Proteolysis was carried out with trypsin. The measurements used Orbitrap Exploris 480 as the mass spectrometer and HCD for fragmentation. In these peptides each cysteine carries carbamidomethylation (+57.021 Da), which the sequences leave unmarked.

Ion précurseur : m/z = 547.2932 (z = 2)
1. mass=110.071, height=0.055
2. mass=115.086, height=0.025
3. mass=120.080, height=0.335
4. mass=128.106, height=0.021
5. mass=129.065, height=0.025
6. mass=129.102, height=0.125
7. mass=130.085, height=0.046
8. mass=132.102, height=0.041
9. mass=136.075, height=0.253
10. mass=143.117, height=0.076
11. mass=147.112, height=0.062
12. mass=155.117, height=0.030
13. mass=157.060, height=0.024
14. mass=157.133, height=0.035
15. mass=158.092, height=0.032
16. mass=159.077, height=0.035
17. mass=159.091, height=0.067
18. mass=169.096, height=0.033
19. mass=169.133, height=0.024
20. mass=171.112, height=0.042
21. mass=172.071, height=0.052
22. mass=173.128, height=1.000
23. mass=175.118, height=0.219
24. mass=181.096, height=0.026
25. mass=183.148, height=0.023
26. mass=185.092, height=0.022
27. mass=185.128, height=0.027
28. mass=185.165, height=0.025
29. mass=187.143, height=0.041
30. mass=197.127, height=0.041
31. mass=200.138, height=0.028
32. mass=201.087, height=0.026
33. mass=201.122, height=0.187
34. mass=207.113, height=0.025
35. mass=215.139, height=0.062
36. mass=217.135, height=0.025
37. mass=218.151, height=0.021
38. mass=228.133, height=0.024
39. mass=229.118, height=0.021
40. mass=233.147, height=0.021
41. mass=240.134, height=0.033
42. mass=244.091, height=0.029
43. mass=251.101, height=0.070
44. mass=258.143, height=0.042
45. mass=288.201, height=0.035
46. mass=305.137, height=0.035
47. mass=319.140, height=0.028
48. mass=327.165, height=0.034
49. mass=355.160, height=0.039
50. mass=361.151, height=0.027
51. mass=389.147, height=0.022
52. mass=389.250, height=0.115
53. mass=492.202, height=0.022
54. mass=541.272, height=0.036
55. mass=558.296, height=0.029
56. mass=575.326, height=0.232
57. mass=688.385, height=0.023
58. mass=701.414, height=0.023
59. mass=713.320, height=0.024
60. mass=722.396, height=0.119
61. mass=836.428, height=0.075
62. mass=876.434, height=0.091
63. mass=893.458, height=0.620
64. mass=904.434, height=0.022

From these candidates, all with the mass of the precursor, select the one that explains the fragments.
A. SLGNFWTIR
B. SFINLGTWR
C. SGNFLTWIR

A, namely SLGNFWTIR. Looking at matched b and y ions, we get 9 for A, 2 for B and 3 for C.

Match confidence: 99%
Matched peaks: 173.128 [a2+], 893.458 [y7+], 120.080 [imm(F)], 575.326 [y4+], 175.118 [y1+], 201.122 [b2+], 722.396 [y5+], 389.250 [y3+], 876.434 [y7-NH3+], 143.117 [int LG-CO], 836.428 [y6+], 159.091 [imm(W)], 215.139 [int TI], 172.071 [int GN], 171.112 [int LG], 258.143 [b3+], 187.143 [int TI-CO], 197.127 [int TI-H2O], 355.160 [b4-NH3+], 288.201 [y2+], 240.134 [b3-H2O+], 158.092 [y1-NH3+], 558.296 [y4-NH3+], 319.140 [int GNF]